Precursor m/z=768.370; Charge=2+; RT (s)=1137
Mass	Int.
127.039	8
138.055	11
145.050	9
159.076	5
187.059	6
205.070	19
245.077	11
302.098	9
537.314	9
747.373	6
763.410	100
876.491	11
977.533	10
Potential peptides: {"GEDEQTIPEKYAR": 0.90}
Modifications: none | Theoretical neutral mass: 1534.7264 Da | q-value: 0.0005 | Neutral mass: 1534.725 Da | Peptide ends: one end was not made by the enzyme | Stretches of unproven order: G1-D3, E4-Q5, P8-E9, K10-R13
Peak identities: y(6) at 763.410, int ED at 245.077, y(7) at 876.491, y(8) at 977.533, y(4) at 537.314, b(3) at 302.098, a(2) at 159.076

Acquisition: The study profiles surface-exposed and secreted proteins of allergenic fungal conidia by trypsin shaving, comparing the Aspergillus fumigatus surface proteome across growth temperatures and germination stages, and extends the comparison to Alternaria alternata, Penicillium rubens and Cladosporium herbarum. Sample conditions: material: resting conidia. Digestion enzyme: trypsin. Source instrument: Q Exactive.